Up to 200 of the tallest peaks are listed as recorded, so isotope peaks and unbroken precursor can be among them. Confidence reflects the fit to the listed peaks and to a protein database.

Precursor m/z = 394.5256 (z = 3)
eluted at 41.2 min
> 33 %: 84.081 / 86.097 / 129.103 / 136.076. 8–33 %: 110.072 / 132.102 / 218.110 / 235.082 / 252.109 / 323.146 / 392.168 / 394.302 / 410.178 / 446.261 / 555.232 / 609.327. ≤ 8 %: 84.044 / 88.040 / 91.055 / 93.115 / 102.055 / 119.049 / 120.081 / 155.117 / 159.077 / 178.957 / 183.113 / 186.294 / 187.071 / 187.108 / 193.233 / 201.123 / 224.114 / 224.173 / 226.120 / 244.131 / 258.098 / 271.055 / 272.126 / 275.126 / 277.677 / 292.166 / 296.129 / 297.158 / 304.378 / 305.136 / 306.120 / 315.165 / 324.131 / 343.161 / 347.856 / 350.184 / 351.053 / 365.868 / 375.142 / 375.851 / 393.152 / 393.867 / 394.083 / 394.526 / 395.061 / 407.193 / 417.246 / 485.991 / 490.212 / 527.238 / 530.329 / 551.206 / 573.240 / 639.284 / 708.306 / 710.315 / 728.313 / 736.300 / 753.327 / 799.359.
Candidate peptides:
* NHASYYKDAL	99%
Modified residues: none
Mass error: +3.1 ppm
From protein: 26S proteasome non-ATPase regulatory subunit 13 (PSMD13, Q9UNM6)
Residues whose order the peaks leave open: N1-H2, K7-D8
Peak identities: 84.08 [Imm-K-NH3], 86.10 [Imm-L/I], 88.04 [Imm-D], 110.07 [Imm-H], 132.10 [y1], 136.08 [Imm-Y], 159.08 [int(AS)], 187.07 [int(DA)], 224.11 [a2], 235.08 [b2-NH3], 244.13 [int(KD)], 252.11 [b2], 292.17 [int(YK)], 305.14 [b3-H2O], 306.12 [b3-NH3], 315.17 [int(KDA)], 323.15 [b3], 392.17 [b4-H2O], 394.53 [p+++], 407.19 [int(YKD)], 410.18 [b4], 446.26 [y4], 490.21 [b8++], 555.23 [b5-H2O], 573.24 [b5], 609.33 [y5], 708.31 [a6], 736.30 [b6]

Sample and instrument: organism=Homo sapiens. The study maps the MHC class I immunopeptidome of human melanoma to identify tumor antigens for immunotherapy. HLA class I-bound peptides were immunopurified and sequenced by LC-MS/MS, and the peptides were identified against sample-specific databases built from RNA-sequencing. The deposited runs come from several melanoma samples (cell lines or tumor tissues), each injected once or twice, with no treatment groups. Experimental condition: extract: MHC class I immunoprecipitated peptides. Enzyme field: none; sample not digested. The experiment used orbitrap as its mass spectrometer.